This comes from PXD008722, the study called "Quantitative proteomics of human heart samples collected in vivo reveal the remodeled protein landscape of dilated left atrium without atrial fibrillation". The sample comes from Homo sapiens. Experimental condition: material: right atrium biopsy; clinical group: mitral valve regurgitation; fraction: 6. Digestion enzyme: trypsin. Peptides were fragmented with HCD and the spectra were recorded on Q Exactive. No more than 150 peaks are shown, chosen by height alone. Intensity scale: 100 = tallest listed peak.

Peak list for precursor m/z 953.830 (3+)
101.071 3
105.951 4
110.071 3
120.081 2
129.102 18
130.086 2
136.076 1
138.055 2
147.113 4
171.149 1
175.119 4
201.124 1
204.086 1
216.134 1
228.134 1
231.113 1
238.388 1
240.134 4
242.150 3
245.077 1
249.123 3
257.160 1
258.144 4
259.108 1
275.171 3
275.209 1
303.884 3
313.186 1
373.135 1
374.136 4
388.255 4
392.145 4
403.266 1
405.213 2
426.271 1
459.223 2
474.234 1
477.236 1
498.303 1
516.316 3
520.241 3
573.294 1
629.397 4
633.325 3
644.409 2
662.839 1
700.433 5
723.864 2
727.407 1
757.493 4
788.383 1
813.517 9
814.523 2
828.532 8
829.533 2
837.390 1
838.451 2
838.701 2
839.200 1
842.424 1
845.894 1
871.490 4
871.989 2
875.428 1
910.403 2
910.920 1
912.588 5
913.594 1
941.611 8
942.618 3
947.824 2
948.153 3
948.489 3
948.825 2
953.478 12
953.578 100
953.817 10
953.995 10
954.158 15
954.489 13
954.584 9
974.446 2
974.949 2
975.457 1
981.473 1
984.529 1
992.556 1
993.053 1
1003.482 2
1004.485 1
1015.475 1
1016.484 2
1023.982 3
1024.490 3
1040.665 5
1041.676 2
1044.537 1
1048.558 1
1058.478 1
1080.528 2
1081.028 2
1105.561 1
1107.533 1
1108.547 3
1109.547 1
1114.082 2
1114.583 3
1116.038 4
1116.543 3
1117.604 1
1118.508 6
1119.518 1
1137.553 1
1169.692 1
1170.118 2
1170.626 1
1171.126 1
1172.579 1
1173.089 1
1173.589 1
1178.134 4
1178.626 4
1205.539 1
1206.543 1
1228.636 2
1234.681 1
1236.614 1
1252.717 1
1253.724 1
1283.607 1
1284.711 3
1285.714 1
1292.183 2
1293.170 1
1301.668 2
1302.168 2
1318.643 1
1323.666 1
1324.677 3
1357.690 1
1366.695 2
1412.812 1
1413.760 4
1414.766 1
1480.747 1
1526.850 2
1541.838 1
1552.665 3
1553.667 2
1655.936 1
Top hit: KEFDINQQN[+0.9840]SKIEDEQVLALQLQK (0.98)
Modifications: deamidation on N9
Elemental formula: C124H203N33O44
Share of listed intensity explained: 39%
Cleavages seen: 20 of 23
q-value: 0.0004
Precursor neutral mass: 2858.468 Da
What each peak is: 129.102 (y1-H2O+), 813.517 (y7+), 1118.508 (b9+), 912.588 (y8+), 700.433 (y6+), 1116.038 (b19++), 392.145 (internal-EFD), 374.136 (internal-EFD-H2O), 1413.760 (y12+), 147.113 (y1+), 258.144 (b2+), 871.490 (y15++), 629.397 (y5+), 240.134 (b2-H2O+), 388.255 (y3+), 948.489 (precursor-H2O+++ iso2), 1023.982 (b17++), 948.153 (precursor-H2O+++ iso1), 1024.490 (b17++ iso1), 1284.711 (y11+), 101.071 (Imm-Q), 633.325 (b5+), 1114.583 (y19++ iso1), 520.241 (b4+), 516.316 (y4+), 242.150 (internal-LQ), 275.171 (y2+), 1116.543 (b19++ iso1), 948.825 (precursor-H2O+++ iso3), 1302.168 (y22++ iso1), 1301.668 (y22++), 814.523 (y7+ iso1), 871.989 (y15++ iso1), 974.949 (b16++ iso1), 1081.028 (b18++ iso1), 1526.850 (y13+), 723.864 (b12++), 1114.082 (y19++), 130.086 (y1-NH3+), 1003.482 (b8+), 947.824 (precursor-H2O+++), 1080.528 (b18++), 405.213 (b3+), 974.446 (b16++), 120.081 (Imm-F), 1048.558 (y18-NH3++), 1172.579 (b20++), 1119.518 (b9+ iso1), 1414.766 (y12+ iso1), 1236.614 (b21++), 845.894 (b14++), 1357.690 (y23-NH3++), 1205.539 (b10+), 313.186 (internal-ALQ), 373.135 (internal-DEQ), 1293.170 (b22++), 788.383 (b13++), 1105.561 (y19-NH3++), 1206.543 (b10+ iso1), 1173.089 (b20++ iso1), 228.134 (internal-IN), 426.271 (internal-LALQ), 1015.475 (b17-NH3++), 1173.589 (b20++ iso2), 1285.714 (y11+ iso1), 913.594 (y8+ iso1), 257.160 (y2-H2O+), 875.428 (b7+), 1107.533 (b19-NH3++), 837.390 (b14-NH3++), 1169.692 (y10+), 1004.485 (b8+ iso1), 498.303 (y4-H2O+), 216.134 (internal-SK), 975.457 (b16++ iso2), 245.077 (internal-ED)